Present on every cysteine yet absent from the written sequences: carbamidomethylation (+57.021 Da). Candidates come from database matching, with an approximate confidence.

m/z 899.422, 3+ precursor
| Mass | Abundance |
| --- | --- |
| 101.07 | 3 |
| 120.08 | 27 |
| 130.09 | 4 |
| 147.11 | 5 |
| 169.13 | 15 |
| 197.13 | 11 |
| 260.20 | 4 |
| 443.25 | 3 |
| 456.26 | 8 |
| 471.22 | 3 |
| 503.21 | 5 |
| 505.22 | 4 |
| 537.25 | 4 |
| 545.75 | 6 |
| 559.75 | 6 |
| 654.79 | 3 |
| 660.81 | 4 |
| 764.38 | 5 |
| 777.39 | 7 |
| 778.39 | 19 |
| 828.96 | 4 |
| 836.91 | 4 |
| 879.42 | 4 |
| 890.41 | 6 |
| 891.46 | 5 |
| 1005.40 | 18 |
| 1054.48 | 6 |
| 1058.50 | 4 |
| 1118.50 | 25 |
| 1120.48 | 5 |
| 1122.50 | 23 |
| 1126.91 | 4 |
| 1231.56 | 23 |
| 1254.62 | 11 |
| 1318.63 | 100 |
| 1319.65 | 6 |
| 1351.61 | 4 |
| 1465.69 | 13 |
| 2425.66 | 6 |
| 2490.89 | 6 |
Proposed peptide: TNFASHM(ox)AEILFPVDQDQM(ox)QTLK (prob. 90%)
Elemental formula: C117H182N30O39S2 | Matched intensity: 68% | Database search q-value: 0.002 | Protein's organism: Drosophila melanogaster | Precursor neutral mass: 2695.244 Da
Fragment assignments:
- imm(Q), 101.07
- imm(F), 120.08
- y1-NH3, 130.09
- y1, 147.11
- int. PV-CO, 169.13
- int. PV, 197.13
- y2, 260.20
- b9++, 503.21
- b10++, 559.75
- y7, 879.42
- b9, 1005.40
- y9-CH4SO, 1058.50
- b10, 1118.50
- y9, 1122.50
- b11, 1231.56
- y11, 1318.63
- y12, 1465.69

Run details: Organism of origin: Drosophila melanogaster. Sample details: strain: w1118; material: sperm from seminal vesicles; time: 7 days old; medium: cornmeal medium. The protease used was trypsin. The peptides were measured on Q Exactive.